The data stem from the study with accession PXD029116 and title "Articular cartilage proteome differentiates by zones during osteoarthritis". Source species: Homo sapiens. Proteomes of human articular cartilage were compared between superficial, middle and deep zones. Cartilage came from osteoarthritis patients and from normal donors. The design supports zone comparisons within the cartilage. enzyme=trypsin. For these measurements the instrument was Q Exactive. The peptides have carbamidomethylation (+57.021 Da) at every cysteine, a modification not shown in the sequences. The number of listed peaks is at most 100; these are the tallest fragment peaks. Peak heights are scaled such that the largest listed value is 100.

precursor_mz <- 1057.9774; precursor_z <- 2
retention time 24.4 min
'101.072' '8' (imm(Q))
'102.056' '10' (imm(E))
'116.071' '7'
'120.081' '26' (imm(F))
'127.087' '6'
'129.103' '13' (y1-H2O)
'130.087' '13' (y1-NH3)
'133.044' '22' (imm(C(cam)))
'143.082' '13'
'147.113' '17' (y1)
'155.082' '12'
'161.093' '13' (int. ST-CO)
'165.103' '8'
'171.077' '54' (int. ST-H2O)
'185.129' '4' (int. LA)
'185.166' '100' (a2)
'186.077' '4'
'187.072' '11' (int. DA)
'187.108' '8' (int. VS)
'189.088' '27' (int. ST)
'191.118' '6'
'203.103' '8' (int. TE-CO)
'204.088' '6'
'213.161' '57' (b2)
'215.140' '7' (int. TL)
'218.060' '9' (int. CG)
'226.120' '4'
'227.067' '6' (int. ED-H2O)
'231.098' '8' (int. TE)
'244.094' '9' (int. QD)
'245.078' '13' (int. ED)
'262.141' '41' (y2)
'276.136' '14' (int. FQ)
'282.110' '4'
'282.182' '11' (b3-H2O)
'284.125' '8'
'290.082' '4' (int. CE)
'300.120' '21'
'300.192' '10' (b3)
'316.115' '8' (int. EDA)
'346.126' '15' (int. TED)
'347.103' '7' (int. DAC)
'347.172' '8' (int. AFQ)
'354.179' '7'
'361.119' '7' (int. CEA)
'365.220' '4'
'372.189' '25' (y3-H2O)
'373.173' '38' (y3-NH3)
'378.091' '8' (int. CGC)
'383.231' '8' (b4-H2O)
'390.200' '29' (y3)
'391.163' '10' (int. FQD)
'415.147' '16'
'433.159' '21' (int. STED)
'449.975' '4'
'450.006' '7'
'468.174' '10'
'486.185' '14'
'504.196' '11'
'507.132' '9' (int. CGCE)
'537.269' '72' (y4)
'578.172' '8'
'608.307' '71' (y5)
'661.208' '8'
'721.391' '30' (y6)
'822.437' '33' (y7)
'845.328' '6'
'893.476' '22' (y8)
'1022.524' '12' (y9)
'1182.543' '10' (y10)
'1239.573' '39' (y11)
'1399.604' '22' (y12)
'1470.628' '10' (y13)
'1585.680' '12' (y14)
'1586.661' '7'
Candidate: LVSTEDACGCEATLAFQDK
Probability correct: 99%
Error: +5.0 ppm
Intensity explained: 84%
Backbone bonds with an ion: 16 of 18
Protein: Matrilin-3 (MATN3, O15232)
Location: 439-457
Neutral mass: 2113.940 Da
Order taken from the database: L1-V2, T4-E5